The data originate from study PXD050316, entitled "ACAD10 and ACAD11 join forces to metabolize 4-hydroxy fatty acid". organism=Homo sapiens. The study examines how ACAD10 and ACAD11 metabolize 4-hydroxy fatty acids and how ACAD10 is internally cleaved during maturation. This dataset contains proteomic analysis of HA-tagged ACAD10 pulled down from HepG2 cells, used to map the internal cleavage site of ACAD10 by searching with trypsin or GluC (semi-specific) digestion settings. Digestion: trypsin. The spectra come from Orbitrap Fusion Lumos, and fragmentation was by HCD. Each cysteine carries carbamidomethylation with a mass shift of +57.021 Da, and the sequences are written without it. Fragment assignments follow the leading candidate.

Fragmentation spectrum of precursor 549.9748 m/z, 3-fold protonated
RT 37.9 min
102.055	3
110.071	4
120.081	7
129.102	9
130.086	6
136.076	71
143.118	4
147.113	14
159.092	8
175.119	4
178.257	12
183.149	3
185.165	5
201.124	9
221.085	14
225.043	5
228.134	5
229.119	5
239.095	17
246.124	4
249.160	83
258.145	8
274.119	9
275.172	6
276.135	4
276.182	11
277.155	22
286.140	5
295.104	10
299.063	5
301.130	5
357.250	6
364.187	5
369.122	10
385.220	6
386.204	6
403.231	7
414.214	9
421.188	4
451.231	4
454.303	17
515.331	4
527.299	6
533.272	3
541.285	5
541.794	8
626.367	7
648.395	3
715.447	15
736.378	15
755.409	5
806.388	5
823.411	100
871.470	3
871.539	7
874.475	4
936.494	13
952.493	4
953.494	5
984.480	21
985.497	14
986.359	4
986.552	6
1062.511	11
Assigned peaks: 147.113 -> y1 +K, 357.250 -> y3 +PI, 454.303 -> y4 +P, 276.182 -> y5 2+ +P, 301.130 -> b2 +YH, 414.214 -> b3 +I, 527.299 -> b4 +L, 626.367 -> b5 +V, 755.409 -> b6 +E, 984.480 -> b9 +GDG, 129.102 -> y1-H2O, 130.086 -> y1-NH3, 286.140 -> int. VEG, 102.055 -> imm. E, 110.071 -> imm. H, 136.076 -> imm. Y
Best candidate: YHILVEGDGIPPPIK - 99%
Molecular formula: C78H122N18O21
Error: -0.4 ppm
Share of listed intensity explained: 28%
Cleavages seen: 10 of 14
Protein match: Probable ATP-dependent RNA helicase DDX41 (DDX41, Q9UJV9)
Protein positions: 167-181
Taxon: Homo sapiens
Residues the ladder does not order: Y1-H2, G7-G9, P13-I14